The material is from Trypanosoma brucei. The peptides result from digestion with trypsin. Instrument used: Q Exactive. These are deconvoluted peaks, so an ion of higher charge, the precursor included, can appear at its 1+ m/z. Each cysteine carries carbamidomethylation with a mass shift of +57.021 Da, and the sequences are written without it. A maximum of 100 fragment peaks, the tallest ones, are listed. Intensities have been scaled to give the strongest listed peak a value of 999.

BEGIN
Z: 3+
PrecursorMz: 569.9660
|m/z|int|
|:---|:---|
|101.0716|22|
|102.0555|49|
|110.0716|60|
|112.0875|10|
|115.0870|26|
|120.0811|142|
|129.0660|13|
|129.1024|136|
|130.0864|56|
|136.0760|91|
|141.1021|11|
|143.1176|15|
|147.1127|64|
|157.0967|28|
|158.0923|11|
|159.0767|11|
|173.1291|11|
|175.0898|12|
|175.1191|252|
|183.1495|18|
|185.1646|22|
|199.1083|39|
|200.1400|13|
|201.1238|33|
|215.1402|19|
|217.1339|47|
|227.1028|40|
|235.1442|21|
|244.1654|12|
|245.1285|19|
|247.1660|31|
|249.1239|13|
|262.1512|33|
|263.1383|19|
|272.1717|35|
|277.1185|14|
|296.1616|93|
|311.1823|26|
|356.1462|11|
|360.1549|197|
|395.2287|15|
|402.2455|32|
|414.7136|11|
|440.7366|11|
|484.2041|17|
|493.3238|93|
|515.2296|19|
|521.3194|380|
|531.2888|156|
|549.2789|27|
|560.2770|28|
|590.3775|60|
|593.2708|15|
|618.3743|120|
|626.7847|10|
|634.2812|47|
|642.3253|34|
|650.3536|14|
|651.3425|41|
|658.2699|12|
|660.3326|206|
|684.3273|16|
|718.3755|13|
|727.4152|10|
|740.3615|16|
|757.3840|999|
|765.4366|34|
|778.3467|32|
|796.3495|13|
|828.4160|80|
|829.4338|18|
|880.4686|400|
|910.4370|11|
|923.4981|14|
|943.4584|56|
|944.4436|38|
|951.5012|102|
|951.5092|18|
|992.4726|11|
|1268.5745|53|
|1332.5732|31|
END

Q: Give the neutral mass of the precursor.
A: Computed: 1706.876 Da. Method: (m/z − 1.00728) × 3.

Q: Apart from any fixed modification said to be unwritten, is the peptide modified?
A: No, nothing to report.

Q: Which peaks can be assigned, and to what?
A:
- y6, 757.3840
- b8, 880.4686
- b5, 521.3194
- y1, 175.1191
- y5, 660.3326
- internal PFD, 360.1549
- y4, 531.2888
- imm(F), 120.0811
- b6, 618.3743
- b9, 951.5012
- a5, 493.3238
- y7, 828.4160
- a6, 590.3775
- imm(E), 102.0555
- internal PF-CO, 217.1339
- internal PE, 227.1028
- internal PE-CO, 199.1083
- b7, 765.4366
- y5-H2O, 642.3253
- y3, 402.2455
- b3, 311.1823
- imm(Q), 101.0716
- internal PF, 245.1285
- internal PEEQ, 484.2041
- y6-NH3, 740.3615
- y7++, 414.7136
- y1-NH3, 158.0923
- b8++, 440.7366
- internal PEE, 356.1462
- imm(R-NH3), 112.0875

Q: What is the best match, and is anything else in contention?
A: GPRPIPFDAPEEQVR
Posterior probability: 0.99

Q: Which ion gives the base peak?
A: The signal at m/z 757.3840 corresponds to y6, namely the last 6 residues (PEEQVR), charge 1+.